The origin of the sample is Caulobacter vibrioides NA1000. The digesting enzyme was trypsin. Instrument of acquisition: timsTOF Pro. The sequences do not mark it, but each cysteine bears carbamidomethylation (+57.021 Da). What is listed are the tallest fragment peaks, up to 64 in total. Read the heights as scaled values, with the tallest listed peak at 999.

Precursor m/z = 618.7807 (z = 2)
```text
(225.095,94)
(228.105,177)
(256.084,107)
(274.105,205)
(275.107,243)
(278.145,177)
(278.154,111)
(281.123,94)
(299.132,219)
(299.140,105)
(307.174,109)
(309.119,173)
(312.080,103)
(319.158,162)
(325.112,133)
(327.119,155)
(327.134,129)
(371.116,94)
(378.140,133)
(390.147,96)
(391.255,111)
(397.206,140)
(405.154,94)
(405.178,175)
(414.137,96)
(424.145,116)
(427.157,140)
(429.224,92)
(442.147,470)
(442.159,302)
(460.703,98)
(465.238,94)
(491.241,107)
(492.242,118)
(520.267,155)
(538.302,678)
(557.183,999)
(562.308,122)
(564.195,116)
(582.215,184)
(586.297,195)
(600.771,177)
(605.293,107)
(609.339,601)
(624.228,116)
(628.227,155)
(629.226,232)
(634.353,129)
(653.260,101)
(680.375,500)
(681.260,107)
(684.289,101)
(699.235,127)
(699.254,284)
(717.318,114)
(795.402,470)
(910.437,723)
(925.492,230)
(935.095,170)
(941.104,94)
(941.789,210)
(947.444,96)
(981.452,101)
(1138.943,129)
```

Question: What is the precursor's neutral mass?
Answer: Computed: 1235.547 Da. Method: (m/z − 1.00728) × 2.

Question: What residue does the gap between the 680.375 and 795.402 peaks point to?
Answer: The spacing of 115.027 matches aspartate (D), whose residue mass is 115.027.

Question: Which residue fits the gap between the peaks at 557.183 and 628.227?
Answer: A difference of 71.044 is observed; it matches alanine (A), residue mass 71.037.

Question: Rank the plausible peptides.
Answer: [Gln->pyro-Glu]-QGSADDAAFIMK - 0.99

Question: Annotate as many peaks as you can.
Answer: 274.11 = internal SAD, 278.15 = y2, 299.13 = a4, 309.12 = b4-H2O, 327.13 = b4, 405.18 = internal DAAF, 424.15 = b5-H2O, 442.16 = b5, 491.24 = y9++, 538.30 = y4, 557.18 = b6, 609.34 = y5, 628.23 = b7, 680.38 = y6, 681.26 = b8-H2O, 699.25 = b8, 795.40 = y7, 910.44 = y8, 981.45 = y9